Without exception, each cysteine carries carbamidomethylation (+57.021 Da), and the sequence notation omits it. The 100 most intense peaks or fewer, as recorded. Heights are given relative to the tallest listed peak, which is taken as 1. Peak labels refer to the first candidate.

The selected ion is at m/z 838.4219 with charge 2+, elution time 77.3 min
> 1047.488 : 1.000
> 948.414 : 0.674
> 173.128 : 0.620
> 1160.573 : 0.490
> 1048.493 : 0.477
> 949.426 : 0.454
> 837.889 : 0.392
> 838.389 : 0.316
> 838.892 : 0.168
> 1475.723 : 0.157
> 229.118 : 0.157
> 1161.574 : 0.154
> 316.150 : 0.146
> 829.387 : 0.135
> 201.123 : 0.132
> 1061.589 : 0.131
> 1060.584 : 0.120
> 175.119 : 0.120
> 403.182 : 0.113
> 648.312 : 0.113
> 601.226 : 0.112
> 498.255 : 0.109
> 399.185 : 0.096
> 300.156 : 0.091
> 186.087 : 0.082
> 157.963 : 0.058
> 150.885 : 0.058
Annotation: 173.128 = a2, 175.119 = y1, 201.123 = b2, 229.118 = DL internal, 316.150 = SDL internal, 403.182 = b4, 498.255 = b5-18, 648.312 = y4, 948.414 = y7, 1047.488 = y8, 1048.493 = y8+i, 1160.573 = y9, 1161.574 = y9+i, 1475.723 = y12
Candidates, best first:
1) TVSDLIVGNEYYFR (confidence 98%)
Molecular formula: C77H114N18O24; Precursor mass error: +2.3 ppm; Matched intensity: 67%; Bonds covered: 7 of 13; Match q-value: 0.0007; Protein's organism: Mus musculus; Neutral mass: 1674.829 Da; Order taken from the database: T1-V2, S3-D4, G8-E10, Y11-F13

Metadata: Organism(s): Mus musculus. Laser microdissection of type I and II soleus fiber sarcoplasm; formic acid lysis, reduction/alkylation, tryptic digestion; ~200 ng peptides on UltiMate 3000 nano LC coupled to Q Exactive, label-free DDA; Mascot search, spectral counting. Conditions of this sample: material: soleus muscle fiber sarcoplasm, laser-microdissected; extract: tryptic digest. Protease for the digest: trypsin. Mass spectrometer: Q Exactive.